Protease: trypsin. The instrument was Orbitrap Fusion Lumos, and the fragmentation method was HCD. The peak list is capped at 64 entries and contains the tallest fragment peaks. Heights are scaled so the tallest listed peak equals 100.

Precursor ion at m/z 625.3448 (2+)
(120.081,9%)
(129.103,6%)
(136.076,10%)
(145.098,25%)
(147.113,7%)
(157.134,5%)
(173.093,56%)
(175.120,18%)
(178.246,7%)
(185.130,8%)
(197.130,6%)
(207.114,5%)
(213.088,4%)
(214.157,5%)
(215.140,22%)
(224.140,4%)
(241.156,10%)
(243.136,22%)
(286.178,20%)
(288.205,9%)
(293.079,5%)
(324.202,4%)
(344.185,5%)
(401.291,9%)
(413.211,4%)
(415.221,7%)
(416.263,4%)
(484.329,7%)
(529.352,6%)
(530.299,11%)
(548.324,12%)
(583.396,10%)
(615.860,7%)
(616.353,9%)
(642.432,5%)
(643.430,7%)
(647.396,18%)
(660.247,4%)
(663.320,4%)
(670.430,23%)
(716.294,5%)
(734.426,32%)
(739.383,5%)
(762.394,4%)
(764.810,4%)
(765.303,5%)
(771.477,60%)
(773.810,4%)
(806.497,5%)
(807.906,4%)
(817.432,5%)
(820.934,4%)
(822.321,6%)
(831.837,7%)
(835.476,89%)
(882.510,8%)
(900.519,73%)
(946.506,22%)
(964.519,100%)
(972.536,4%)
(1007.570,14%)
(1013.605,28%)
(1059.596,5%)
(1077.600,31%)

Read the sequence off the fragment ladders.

The precursor is at m/z 625.3448, its charge is 2+, and its neutral mass is 1248.675 Da.

Reading from the C-terminal end, the y series starts at water plus a proton (19.018):
y1 175.120: +156.102 = R
y2 288.205: +113.085 = L/I
y3 401.291: +113.086 = L/I
y4 548.324: +147.033 = M(+15.99)
y5 647.396: +99.072 = V
y6 734.426: +87.030 = S
y7 835.476: +101.050 = T
y8 964.519: +129.043 = E
y9 1077.600: +113.081 = L/I
What is left from the last y ion to MH+: 172.08 = a gap consistent with A + T

b fragments, read from the N-terminus, starting with one proton (1.007):
b2 173.093: +172.086 = a gap consistent with A + T
b3 286.178: +113.085 = L/I
b4 415.221: +129.043 = E

The steps fix [gap 172.086]LETSVM[+15.9949]LLR, where a mass stands for residues that they leave open. Each L may be isoleucine.

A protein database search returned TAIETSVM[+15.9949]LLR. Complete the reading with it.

172.086: TA, 172.085 by calculation
The peptide's calculated mass is 1248.675 Da.

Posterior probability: 99%
Peak identities: a2 = 145.10, internal-AI-CO = 157.13, b2 = 173.09, y1 = 175.12, internal-AI = 185.13, internal-IE-CO = 215.14, internal-IE = 243.14, b3 = 286.18, y2 = 288.21, y5++ = 324.20, internal-IET = 344.19, y3 = 401.29, b4 = 415.22, y4-CH4SO = 484.33, y9-H2O++ = 530.30, y4 = 548.32, y5-CH4SO = 583.40, y5 = 647.40, y6-CH4SO = 670.43, y6 = 734.43, y7-CH4SO = 771.48, y7 = 835.48, y8-CH4SO = 900.52, y8-H2O = 946.51, y8 = 964.52, y9-CH4SO = 1013.61, y9-H2O = 1059.60, y9 = 1077.60